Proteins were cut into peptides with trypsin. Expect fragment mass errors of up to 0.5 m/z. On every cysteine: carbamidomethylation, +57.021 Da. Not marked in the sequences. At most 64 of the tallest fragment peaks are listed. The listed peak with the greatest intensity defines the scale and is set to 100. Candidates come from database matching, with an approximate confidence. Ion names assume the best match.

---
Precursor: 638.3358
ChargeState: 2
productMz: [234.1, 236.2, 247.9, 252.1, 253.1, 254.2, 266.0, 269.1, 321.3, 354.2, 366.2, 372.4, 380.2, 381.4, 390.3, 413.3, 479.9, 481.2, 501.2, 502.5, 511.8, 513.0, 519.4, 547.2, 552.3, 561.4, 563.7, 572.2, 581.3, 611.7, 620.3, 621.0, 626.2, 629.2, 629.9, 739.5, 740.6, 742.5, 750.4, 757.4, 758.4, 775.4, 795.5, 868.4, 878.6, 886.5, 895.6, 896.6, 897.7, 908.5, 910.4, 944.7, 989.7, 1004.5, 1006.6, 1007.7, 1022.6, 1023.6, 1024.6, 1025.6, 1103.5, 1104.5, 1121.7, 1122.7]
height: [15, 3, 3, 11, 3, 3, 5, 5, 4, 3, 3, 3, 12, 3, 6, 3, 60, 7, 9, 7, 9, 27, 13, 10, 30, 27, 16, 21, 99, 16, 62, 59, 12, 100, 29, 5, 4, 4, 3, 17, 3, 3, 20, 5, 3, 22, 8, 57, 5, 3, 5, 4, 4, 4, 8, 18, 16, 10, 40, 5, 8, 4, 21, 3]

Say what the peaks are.
| m/z | ion |
|---|---|
| 234.1 | b3-H2O+ |
| 236.2 | y2-H2O+ |
| 252.1 | b3+ |
| 254.2 | y2+ |
| 372.4 | y3-H2O+ |
| 380.2 | b4+ |
| 390.3 | y3+ |
| 481.2 | b5+ |
| 502.5 | y4-NH3+ |
| 511.8 | b9++ |
| 513.0 | y8++ |
| 519.4 | y4+ |
| 561.4 | b10++ |
| 581.3 | y9++ |
| 629.2 | precursor-H2O++ |
| 739.5 | b7-H2O+ |
| 757.4 | b7+ |
| 758.4 | b7+ 13C |
| 795.5 | y6+ |
| 868.4 | b8-H2O+ |
| 878.6 | y7-H2O+ |
| 886.5 | b8+ |
| 896.6 | y7+ |
| 897.7 | y7+ 13C |
| 1004.5 | b9-H2O+ |
| 1006.6 | y8-H2O+ |
| 1007.7 | y8-NH3+ |
| 1022.6 | b9+ |
| 1023.6 | b9+ 13C |
| 1024.6 | y8+ |
| 1025.6 | y8+ 13C |
| 1103.5 | b10-H2O+ |
| 1104.5 | b10-H2O+ 13C |
| 1121.7 | b10+ |
| 1122.7 | b10+ 13C |

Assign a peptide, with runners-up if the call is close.
GGHQTFEEK(+8.01)VK(+8.01)
ID confidence: very high